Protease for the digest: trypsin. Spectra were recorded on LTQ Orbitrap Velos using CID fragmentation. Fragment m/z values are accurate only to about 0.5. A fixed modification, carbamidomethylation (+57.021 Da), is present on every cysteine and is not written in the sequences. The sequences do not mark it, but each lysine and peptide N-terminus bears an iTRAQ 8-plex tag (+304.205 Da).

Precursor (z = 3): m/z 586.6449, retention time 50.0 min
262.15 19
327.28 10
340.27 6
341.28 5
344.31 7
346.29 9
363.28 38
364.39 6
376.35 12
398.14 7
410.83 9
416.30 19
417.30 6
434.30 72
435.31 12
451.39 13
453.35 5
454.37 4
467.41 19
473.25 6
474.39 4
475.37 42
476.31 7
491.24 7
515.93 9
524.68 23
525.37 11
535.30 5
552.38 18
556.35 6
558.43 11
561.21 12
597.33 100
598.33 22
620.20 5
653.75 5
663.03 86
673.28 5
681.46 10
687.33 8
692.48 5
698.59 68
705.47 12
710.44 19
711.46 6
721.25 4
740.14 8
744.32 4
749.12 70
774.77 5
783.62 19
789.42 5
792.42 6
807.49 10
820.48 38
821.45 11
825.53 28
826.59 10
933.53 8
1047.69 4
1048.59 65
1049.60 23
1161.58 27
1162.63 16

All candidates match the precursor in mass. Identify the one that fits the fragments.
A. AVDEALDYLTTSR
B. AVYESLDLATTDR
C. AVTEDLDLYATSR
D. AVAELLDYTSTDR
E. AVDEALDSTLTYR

C - AVTEDLDLYATSR.

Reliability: 99%
Labelled peaks:
* 262.15 = y2
* 363.28 = y3
* 364.39 = y3 isotope
* 376.35 = b1
* 410.83 = b5++
* 416.30 = y4-H2O
* 434.30 = y4
* 435.31 = y4 isotope
* 467.41 = b6++
* 475.37 = b2
* 476.31 = b2 isotope
* 515.93 = b7-H2O++
* 524.68 = b7++
* 558.43 = b3-H2O
* 597.33 = y5
* 598.33 = y5 isotope
* 663.03 = b9++
* 698.59 = b10++
* 705.47 = b4
* 710.44 = y6
* 711.46 = y6 isotope
* 740.14 = b11-H2O++
* 749.12 = b11++
* 783.62 = b12-H2O++
* 820.48 = b5
* 821.45 = b5 isotope
* 825.53 = y7
* 826.59 = y7 isotope
* 933.53 = b6
* 1048.59 = b7
* 1049.60 = b7 isotope
* 1161.58 = b8
* 1162.63 = b8 isotope